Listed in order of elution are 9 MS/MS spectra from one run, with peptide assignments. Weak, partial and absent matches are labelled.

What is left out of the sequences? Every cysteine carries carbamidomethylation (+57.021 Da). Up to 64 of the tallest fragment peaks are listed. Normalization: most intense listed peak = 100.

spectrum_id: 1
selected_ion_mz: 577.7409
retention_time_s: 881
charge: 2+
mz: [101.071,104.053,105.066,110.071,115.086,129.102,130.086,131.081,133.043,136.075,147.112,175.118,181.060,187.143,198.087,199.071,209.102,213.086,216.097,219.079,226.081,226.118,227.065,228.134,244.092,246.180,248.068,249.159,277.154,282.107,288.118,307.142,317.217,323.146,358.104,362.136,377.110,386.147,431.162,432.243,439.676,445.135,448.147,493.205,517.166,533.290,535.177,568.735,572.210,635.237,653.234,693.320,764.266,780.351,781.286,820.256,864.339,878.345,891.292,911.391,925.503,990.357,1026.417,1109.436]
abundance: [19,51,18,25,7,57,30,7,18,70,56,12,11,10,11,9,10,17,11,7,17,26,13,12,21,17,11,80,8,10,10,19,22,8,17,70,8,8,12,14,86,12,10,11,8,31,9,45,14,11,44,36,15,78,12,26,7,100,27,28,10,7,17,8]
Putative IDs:
- QDMSCTDAVK, 99%
Chemical formula: C44H75N13O19S2; From protein: Proteasome subunit alpha type (LOC116300544, A0A6P8IEI2)
Annotated peaks:
101.071: a1
104.053: imm M
129.102: y1-H2O
130.086: y1-NH3
133.043: imm C(cam)
147.112: y1
216.097: a2
226.081: b2-H2O
227.065: b2-NH3
244.092: b2
246.180: y2
288.118: internal TDA
317.217: y3
358.104: b3-NH3
377.110: internal CTD
432.243: y4
445.135: b4-NH3
448.147: internal CTDA
533.290: y5
568.735: p-H2O(2+)
693.320: y6
780.351: y7
820.256: b7-H2O
891.292: b8-H2O
911.391: y8
990.357: b9-H2O
1026.417: y9

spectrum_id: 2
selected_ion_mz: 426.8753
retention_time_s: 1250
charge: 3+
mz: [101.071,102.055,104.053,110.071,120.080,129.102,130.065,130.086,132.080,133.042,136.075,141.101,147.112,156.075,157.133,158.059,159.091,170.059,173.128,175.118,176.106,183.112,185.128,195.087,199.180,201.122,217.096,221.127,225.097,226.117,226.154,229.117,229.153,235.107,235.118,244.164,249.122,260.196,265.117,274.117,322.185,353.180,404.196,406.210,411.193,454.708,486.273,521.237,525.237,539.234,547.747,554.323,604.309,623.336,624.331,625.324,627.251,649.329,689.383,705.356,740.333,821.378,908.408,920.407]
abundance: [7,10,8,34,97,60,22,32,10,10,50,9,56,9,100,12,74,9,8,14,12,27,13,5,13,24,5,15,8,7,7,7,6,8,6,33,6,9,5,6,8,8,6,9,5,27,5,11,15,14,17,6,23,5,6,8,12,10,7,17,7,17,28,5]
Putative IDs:
- AIWSGDKDCVK, 99%
Chemical formula: C55H87N15O18S; From protein: Myotrophin-like (LOC116294760, A0A6P8HS28)
Annotated peaks:
129.102: y1-H2O
130.086: y1-NH3
133.042: imm C(cam)
147.112: y1
157.133: a2
159.091: imm W
185.128: b2
229.153: y2-NH3
406.210: y3
411.193: y7(2+)
454.708: y8(2+)
521.237: y4
539.234: y9-NH3(2+)
547.747: y9(2+)
649.329: y5
821.378: y7
908.408: y8

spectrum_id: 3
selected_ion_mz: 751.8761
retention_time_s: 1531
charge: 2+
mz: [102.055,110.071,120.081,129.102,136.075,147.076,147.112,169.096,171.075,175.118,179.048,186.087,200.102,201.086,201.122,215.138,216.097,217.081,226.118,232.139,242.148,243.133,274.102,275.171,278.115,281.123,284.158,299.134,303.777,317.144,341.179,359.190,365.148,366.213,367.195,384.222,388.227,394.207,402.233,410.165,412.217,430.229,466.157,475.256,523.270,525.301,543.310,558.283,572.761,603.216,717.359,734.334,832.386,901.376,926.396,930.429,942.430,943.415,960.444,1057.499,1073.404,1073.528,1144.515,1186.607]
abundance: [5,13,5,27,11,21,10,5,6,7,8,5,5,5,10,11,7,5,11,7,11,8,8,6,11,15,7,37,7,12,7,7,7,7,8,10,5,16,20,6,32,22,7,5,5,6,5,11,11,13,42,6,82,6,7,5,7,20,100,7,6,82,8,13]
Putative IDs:
- AGSTIIQN[Deamidated]GANSGVGR, 99%
Chemical formula: C60H103N21O24; From protein: Enoyl-[acyl-carrier-protein] reductase, mitochondrial (LOC116288041, A0A6P8H2I7)
Annotated peaks:
175.118: y1
186.087: internal AN
215.138: internal TI
216.097: b3
232.139: y2
242.148: internal IQ
299.134: b4-H2O
317.144: b4
359.190: internal GSTI
388.227: y4
402.233: a5
412.217: b5-H2O
430.229: b5
475.256: y5
525.301: b6-H2O
543.310: b6
717.359: y8
832.386: y9
942.430: y10-H2O
943.415: y10-NH3
960.444: y10
1073.528: y11
1186.607: y12

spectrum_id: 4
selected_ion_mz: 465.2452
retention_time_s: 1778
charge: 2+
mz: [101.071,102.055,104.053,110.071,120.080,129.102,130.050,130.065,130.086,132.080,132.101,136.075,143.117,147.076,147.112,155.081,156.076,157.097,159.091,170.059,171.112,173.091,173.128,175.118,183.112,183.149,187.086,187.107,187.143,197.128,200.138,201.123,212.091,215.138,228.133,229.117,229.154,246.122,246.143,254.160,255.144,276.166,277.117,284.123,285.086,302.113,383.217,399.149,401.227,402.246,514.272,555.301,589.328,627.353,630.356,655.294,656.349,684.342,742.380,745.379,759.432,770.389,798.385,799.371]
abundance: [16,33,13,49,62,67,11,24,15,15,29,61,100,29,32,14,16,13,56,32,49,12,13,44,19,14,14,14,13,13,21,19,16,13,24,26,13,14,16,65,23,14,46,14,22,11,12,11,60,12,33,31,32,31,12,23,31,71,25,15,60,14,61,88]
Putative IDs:
- RPFPGENI, 98%
Chemical formula: C42H64N12O12; From protein: Amine oxidase (LOC116296883, A0A6P8HWT9)
Annotated peaks:
102.055: imm E
120.080: imm F
132.101: y1
228.133: y2-H2O
229.117: y2-NH3
246.143: y2
254.160: b2
284.123: internal PGE
383.217: b3-H2O
401.227: b3
555.301: b5
656.349: a6
684.342: b6
770.389: a7
798.385: b7

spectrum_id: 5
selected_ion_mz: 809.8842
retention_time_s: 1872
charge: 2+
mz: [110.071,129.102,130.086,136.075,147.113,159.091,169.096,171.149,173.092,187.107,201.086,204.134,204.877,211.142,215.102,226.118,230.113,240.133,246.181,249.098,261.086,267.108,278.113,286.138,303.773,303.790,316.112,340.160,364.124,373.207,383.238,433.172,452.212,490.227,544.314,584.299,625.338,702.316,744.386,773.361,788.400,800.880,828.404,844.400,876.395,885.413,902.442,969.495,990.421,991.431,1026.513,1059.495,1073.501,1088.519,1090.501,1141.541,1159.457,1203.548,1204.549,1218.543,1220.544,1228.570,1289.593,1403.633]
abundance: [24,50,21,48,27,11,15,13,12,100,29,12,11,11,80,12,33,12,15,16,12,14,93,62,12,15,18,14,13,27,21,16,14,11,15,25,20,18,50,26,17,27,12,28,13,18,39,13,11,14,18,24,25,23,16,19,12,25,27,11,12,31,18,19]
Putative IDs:
- IGDLM[Oxidation]TQAGVDEPEK, 99%
Chemical formula: C67H111N17O27S; From protein: Heat shock factor-binding protein 1 (LOC116299072, A0A6P8ICN9)
Annotated peaks:
129.102: y1-H2O
130.086: y1-NH3
147.113: y1
286.138: b3
373.207: y3
433.172: internal GDLM[Oxidation]
490.227: internal LM[Oxidation]TQ
773.361: y7
800.880: p-H2O(2+)
828.404: b8-H2O
844.400: y8
885.413: b9-H2O
1073.501: y10
1220.544: y11
1228.570: b12-H2O

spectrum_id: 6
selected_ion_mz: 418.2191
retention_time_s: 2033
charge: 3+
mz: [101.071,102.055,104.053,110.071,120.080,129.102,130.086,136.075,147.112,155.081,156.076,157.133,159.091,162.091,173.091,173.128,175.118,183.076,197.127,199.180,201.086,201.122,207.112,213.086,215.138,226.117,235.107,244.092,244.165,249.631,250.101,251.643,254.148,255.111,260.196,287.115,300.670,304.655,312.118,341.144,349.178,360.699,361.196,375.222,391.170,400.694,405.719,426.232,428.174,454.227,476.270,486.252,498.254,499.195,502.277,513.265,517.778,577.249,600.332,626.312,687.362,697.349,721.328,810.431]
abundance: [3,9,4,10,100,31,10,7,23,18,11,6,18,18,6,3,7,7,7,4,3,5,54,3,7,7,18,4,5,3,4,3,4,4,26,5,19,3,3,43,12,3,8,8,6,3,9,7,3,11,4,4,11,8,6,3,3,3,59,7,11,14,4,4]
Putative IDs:
- EAELLAQHWR, 99%
Chemical formula: C56H85N17O16; From protein: Guanylate cyclase (LOC116296150, A0A6P8HXB2)
Annotated peaks:
101.071: imm Q
102.055: a1
110.071: imm H
159.091: imm W
173.091: a2
175.118: y1
183.076: b2-H2O
201.086: b2
249.631: y3(2+)
312.118: b3-H2O
349.178: y5(2+)
361.196: y2
405.719: y6(2+)
498.254: y3
517.778: y8-H2O(2+)
626.312: y4
697.349: y5
810.431: y6

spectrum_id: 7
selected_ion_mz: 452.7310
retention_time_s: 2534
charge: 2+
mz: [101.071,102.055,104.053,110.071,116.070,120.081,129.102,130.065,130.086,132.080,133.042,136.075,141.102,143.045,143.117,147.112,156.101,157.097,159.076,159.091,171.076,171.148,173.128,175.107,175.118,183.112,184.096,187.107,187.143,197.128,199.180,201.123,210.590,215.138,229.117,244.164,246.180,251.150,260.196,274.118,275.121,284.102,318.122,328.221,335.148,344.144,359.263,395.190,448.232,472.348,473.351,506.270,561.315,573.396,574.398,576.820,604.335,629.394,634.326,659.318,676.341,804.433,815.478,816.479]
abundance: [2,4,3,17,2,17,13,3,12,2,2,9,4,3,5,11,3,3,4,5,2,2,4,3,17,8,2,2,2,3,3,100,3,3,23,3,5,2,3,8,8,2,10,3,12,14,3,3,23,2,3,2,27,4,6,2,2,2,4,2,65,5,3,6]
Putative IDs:
- DLDLICR, 85%
- DIDLICR, 10%
Chemical formula: C37H65N11O13S
Annotated peaks (best match):
133.042: imm C(cam)
175.118: y1
201.123: a2
229.117: b2
318.122: y2-NH3
335.148: y2
344.144: b3
448.232: y3
561.315: y4
659.318: y5-NH3
676.341: y5

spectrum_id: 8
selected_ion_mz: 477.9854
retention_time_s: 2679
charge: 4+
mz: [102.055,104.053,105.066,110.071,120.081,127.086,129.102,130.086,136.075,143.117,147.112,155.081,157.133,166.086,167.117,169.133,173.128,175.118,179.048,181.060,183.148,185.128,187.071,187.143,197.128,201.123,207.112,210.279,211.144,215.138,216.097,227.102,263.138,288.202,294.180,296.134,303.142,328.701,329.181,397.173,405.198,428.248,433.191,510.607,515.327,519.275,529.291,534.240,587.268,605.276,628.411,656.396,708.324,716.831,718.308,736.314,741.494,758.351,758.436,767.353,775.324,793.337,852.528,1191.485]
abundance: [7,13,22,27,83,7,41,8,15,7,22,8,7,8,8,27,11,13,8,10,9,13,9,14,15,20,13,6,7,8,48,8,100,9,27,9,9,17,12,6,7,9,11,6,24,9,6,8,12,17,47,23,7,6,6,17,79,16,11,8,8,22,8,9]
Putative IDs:
- TGHHTAMGPEGDKLTLPF, 99%
Chemical formula: C84H129N23O26S
Annotated peaks:
102.055: imm E
104.053: imm M
110.071: imm H
120.081: imm F
166.086: y1
263.138: y2
296.134: b3
303.142: b6(2+)
397.173: b8(2+)
405.198: a4
433.191: b4
534.240: b5
587.268: b6-H2O
605.276: b6
708.324: b14-NH3(2+)
716.831: b14(2+)
718.308: b7-H2O
736.314: b7
758.351: b15-H2O(2+)
767.353: b15(2+)
775.324: b8-H2O
793.337: b8
1191.485: b12

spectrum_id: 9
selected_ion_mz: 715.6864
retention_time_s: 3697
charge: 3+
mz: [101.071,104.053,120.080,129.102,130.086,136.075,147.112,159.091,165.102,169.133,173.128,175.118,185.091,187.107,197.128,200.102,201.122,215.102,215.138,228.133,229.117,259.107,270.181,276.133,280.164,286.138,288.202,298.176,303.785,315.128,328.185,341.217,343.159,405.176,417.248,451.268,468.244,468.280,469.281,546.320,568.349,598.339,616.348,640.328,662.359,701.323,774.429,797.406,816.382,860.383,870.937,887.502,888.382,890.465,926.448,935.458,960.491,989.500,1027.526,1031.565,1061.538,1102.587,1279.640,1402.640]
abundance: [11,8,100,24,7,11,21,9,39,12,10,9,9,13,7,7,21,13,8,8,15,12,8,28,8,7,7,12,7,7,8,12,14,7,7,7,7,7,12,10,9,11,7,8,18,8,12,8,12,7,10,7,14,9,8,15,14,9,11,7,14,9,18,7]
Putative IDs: unidentified

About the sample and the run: Material from Actinia fragacea was analysed. Recorded for this sample: extract: SDT buffer protein extract, trypsin digest. Digestion enzyme: trypsin. Spectra were recorded on Q Exactive HF using HCD fragmentation.